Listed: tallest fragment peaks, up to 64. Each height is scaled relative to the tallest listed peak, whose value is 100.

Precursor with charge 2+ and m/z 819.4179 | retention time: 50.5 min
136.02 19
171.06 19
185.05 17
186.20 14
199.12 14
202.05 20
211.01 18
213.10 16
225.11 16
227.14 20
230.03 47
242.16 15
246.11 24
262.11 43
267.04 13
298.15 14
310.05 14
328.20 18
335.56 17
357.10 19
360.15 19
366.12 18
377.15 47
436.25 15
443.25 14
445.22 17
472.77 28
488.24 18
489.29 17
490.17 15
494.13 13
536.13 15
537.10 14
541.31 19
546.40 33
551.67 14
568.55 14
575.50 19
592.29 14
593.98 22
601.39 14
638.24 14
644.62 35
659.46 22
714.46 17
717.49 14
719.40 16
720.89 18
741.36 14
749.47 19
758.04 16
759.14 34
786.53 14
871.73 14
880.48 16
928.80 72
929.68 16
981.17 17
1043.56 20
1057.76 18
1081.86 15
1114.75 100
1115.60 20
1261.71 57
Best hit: NDFFGEGLNGVLISR
Confidence: almost certain
Formula: C73H112N20O23; Precursor error: +0.2 ppm; Matched intensity: 41%; Cleavages seen: 10 of 14; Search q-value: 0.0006; From protein: Glycogen synthase (glgA, B8I190); Residues: 227-241; Taxon: Ruminiclostridium cellulolyticum; Precursor neutral mass: 1636.821 Da; Stretches of unproven order: N1-D2, G10-V11, S14-R15
Fragment assignments:
  202.05 a2
  213.10 b2-NH3
  230.03 b2
  262.11 y2
  360.15 b3-NH3
  377.15 b3
  436.25 y8(2+)
  488.24 y4
  644.62 y6
  871.73 y8
  880.48 b8
  928.80 y9
  929.68 y9 isotope
  1057.76 y10
  1114.75 y11
  1115.60 y11 isotope
  1261.71 y12

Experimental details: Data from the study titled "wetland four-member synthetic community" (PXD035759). Sample conditions: organism: Ruminiclostridium cellulolyticum + Desulfovibrio vulgaris + Methanospirillum hungatei + Methanosaeta concilii; strain: H10 + Hildenborough + JF-1 + GP6; material: cells (quad-culture cell pellet); medium: modified VM medium with 10 g/L cellulose. Protease used: trypsin. Measured on LTQ Orbitrap Elite (HCD). Fragments were measured at unit resolution, so match them within 0.5 m/z.